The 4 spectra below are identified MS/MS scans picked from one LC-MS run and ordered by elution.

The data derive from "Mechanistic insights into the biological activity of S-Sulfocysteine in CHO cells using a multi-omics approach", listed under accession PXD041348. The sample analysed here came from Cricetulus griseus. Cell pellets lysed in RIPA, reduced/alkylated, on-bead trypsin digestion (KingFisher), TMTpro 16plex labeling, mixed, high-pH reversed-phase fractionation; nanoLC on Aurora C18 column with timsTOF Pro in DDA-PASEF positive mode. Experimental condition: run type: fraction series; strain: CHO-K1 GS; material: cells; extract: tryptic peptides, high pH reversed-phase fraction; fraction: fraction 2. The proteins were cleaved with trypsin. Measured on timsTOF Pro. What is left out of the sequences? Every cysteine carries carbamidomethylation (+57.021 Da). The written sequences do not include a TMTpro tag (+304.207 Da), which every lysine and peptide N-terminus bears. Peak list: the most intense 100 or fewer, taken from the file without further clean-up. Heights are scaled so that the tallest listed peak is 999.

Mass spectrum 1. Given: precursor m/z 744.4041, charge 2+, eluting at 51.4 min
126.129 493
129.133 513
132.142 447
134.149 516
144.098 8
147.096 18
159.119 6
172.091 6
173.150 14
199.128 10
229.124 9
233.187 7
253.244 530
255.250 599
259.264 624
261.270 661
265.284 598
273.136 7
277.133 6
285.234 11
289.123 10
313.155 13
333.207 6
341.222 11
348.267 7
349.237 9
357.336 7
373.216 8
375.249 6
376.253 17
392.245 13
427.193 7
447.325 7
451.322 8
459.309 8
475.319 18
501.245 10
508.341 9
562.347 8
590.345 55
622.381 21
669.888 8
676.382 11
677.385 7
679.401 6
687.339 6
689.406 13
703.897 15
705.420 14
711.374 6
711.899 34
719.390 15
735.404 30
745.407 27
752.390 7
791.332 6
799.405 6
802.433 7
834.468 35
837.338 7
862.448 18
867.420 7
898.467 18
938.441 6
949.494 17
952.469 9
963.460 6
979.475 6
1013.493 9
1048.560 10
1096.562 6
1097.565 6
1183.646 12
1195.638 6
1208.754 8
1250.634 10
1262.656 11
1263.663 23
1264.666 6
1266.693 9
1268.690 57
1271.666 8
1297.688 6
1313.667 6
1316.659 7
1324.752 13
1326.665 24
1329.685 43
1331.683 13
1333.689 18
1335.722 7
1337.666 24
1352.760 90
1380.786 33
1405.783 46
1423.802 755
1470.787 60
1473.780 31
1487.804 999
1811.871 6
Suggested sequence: AVDEM[Oxidation]NGK
Confidence in the match: fairly confident, 90%
Mods: oxidation on M5
Intensity explained: 41%
Cleavages seen: 7 of 7
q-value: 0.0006
Assigned peaks: reporter ion = 126.129, reporter ion = 129.133, reporter ion = 132.142, reporter ion = 134.149, b1 = 376.253, a2 = 447.325, y1 = 451.322, b2 = 475.319, y2 = 508.341, a3 = 562.347, b3 = 590.345, y3 = 622.381, y4-CH4SO = 705.420, b4 = 719.390, prec-H2O++ = 735.404, y4-NH3 = 752.390, y5-CH4SO = 834.468, y5 = 898.467, y6-CH4SO = 949.494, y6 = 1013.493, y7-CH4SO = 1048.560, prec = 1487.804

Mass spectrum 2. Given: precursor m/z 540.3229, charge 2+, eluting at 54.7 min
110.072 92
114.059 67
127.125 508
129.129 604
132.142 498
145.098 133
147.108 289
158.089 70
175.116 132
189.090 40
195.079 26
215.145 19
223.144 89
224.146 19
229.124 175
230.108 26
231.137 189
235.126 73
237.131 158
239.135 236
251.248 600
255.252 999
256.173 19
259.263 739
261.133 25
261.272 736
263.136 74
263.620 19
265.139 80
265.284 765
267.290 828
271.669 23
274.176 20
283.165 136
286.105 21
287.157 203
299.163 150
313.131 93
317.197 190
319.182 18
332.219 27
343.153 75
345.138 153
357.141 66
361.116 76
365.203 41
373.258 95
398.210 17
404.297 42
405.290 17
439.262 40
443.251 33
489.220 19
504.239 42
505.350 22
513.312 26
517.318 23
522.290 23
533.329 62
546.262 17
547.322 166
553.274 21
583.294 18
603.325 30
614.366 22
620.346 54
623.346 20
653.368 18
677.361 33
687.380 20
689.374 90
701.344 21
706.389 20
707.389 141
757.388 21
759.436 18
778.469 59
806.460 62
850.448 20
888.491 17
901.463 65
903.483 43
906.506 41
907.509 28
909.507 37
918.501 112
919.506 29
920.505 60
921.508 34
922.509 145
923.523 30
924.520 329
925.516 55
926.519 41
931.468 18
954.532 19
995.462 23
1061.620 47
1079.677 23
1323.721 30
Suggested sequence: VESSVVR
Confidence in the match: fairly confident, 90%
Mods: only the fixed ones
Intensity explained: 20%
Cleavages seen: 5 of 6
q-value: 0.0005
Assigned peaks: reporter ion = 127.125, reporter ion = 129.129, reporter ion = 132.142, y1 = 175.116, y3 = 373.258, b2 = 533.329, y5 = 547.322, b3 = 620.346, b4-H2O = 689.374, b4 = 707.389, a5 = 778.469, b5 = 806.460

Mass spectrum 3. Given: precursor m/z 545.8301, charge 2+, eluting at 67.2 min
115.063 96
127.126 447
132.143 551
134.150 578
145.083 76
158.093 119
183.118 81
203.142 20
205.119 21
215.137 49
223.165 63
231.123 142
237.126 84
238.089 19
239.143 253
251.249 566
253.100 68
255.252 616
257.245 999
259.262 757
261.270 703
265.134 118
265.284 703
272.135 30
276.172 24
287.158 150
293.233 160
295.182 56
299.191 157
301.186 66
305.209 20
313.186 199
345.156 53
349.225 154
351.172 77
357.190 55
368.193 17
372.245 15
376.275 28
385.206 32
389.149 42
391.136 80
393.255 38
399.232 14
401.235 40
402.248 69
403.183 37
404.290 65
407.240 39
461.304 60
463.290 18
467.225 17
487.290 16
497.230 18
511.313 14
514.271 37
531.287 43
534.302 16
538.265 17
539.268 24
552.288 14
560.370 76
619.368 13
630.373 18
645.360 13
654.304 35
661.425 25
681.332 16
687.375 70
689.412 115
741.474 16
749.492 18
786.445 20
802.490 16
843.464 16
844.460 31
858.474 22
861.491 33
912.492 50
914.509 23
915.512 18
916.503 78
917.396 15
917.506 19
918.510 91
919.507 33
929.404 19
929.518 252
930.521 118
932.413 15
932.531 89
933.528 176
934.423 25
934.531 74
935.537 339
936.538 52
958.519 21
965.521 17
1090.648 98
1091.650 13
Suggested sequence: VGVEINR
Confidence in the match: fairly confident, 90%
Mods: only the fixed ones
Intensity explained: 20%
Cleavages seen: 5 of 6
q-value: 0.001
Assigned peaks: reporter ion = 127.126, reporter ion = 132.143, reporter ion = 134.150, y1-NH3 = 158.093, y2-NH3 = 272.135, y3 = 402.248, b2 = 461.304, y4 = 531.287, b3 = 560.370, y6 = 687.375, b4 = 689.412, b5 = 802.490, prec = 1090.648, prec iso1 = 1091.650

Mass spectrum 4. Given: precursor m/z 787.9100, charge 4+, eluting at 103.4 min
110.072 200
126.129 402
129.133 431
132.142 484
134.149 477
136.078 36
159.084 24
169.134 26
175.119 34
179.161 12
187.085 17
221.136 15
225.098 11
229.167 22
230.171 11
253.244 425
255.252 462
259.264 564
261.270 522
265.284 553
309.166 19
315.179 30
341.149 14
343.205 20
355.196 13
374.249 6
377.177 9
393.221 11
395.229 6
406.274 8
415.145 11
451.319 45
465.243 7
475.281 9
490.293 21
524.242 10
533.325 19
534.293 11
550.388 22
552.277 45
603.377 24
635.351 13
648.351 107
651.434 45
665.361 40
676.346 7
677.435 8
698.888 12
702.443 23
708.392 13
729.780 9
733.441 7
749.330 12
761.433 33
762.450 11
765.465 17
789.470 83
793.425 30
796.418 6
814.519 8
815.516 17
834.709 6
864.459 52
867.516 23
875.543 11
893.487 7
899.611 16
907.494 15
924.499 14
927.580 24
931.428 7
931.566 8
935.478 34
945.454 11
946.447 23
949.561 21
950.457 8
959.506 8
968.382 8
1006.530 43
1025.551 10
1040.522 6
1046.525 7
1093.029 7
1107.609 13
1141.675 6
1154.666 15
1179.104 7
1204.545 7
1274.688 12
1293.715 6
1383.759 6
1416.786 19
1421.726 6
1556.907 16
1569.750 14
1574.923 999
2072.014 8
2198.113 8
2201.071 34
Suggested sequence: CSLQAAAILDANDSHQAEPSSQVK
Confidence in the match: fairly confident, 90%
Mods: only the fixed ones
Intensity explained: 32%
Cleavages seen: 9 of 23
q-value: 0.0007
Assigned peaks: immonium H = 110.072, reporter ion = 126.129, reporter ion = 129.133, reporter ion = 132.142, reporter ion = 134.149, y1 = 451.319, b1 = 465.243, y6++ = 475.281, y2 = 550.388, b2 = 552.277, b3 = 665.361, b4 = 793.425, b5 = 864.459, y6 = 949.561, y15-NH3++ = 950.457, b7 = 1006.530